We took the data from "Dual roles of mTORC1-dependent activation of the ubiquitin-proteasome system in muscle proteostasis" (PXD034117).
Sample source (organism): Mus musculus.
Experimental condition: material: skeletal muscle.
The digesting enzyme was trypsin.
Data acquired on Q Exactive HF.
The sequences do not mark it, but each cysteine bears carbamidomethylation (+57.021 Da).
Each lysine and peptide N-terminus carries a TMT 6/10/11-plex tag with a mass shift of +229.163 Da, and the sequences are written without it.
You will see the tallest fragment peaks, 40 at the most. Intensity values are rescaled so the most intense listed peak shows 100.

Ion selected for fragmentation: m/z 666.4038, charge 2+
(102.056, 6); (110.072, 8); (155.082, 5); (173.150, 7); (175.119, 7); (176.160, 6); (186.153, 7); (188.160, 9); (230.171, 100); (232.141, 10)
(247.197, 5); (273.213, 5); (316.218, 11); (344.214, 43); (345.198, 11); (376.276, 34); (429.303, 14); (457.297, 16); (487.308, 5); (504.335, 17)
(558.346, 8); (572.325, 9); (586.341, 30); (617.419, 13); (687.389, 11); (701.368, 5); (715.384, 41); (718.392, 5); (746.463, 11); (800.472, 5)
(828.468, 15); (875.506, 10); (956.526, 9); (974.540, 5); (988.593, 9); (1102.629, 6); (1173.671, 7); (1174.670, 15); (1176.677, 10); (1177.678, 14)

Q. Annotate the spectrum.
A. 102.056 -> immonium E | 230.171 -> cleaved tag | 316.218 -> a1 | 344.214 -> b1 | 376.276 -> y1 | 429.303 -> a2 | 457.297 -> b2 | 487.308 -> y2-NH3 | 504.335 -> y2 | 558.346 -> a3 | 586.341 -> b3 | 617.419 -> y3 | 687.389 -> a4 | 715.384 -> b4 | 746.463 -> y4 | 800.472 -> a5 | 828.468 -> b5 | 875.506 -> y5 | 956.526 -> b6 | 988.593 -> y6

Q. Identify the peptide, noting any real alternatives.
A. NLEELQK (99%)

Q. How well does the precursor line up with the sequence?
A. Error +5.1 ppm vs. calculated m/z 666.4004.

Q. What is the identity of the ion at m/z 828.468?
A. m/z 828.468 represents b5, namely the first 5 residues (NLEEL), charge 1+.

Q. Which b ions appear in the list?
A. b1, b2, b3, b4, b5 and b6.